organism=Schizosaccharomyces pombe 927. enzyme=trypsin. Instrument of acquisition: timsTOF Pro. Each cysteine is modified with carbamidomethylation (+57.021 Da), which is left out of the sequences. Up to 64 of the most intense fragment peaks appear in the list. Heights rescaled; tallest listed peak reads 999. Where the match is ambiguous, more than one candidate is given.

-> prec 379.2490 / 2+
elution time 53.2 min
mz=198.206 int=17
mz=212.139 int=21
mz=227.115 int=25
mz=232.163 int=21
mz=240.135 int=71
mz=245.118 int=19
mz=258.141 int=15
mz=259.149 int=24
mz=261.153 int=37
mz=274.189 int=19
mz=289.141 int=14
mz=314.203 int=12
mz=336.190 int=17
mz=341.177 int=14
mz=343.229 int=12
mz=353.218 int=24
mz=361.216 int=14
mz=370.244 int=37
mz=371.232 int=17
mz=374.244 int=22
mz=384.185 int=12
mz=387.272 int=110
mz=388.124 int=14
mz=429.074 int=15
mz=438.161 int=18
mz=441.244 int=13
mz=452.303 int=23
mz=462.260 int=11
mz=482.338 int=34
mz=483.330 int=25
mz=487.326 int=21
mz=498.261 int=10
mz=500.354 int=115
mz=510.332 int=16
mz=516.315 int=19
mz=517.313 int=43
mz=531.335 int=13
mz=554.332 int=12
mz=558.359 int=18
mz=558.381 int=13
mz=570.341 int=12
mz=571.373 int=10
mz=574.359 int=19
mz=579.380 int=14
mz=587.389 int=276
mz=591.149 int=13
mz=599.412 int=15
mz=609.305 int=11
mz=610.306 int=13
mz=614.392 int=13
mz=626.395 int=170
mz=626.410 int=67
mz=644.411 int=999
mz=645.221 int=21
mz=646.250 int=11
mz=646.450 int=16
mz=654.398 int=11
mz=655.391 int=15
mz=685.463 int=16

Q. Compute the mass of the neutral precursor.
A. Taking the proton mass 1.00728 off the m/z and then multiplying by 2 gives 756.483 Da.

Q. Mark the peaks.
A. 274.189 -> y2, 387.272 -> y3, 500.354 -> y4, 587.389 -> y5, 644.411 -> y6, 258.141 -> b3, 371.232 -> b4, 483.330 -> y4-NH3, 626.395 -> y6-H2O, 240.135 -> b3-H2O, 353.218 -> b4-H2O, 370.244 -> precursor-H2O 2+

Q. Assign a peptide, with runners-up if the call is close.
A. IGSLLVR
Estimated probability: 99%

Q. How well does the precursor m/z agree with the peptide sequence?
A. The computed m/z is 379.2502; the error is therefore -3.1 ppm.